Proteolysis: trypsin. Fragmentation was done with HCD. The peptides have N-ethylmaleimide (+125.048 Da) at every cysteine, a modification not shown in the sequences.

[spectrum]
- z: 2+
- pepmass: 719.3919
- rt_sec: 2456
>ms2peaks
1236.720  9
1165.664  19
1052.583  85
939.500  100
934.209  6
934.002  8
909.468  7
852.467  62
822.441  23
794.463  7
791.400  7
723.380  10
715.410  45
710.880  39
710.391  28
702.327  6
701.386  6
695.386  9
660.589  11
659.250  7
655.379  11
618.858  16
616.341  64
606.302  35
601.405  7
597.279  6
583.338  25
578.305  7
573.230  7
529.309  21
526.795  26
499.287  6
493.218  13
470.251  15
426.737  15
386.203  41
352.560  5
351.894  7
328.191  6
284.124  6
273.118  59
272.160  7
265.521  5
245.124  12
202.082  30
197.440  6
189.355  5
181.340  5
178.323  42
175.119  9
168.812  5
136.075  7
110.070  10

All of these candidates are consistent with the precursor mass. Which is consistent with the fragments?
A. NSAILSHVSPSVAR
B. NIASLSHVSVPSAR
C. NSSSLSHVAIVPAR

Option A: NSAILSHVSPSVAR. b and y ions that find a matching peak: 20 for A, 15 for B and 4 for C.

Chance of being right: 99%
Explained peaks:
175.119: y1
529.309: y5
616.341: y6
715.410: y7
852.467: y8
426.737: y8++
939.500: y9
470.251: y9++
1052.583: y10
526.795: y10++
1165.664: y11
583.338: y11++
618.858: y12++
202.082: b2
273.118: b3
386.203: b4
499.287: b5
723.380: b7
822.441: b8
909.468: b9
245.124: a3
695.386: a7
710.391: parent-H2O++
710.880: parent-NH3++
272.160: internal-SAI
110.070: immonium H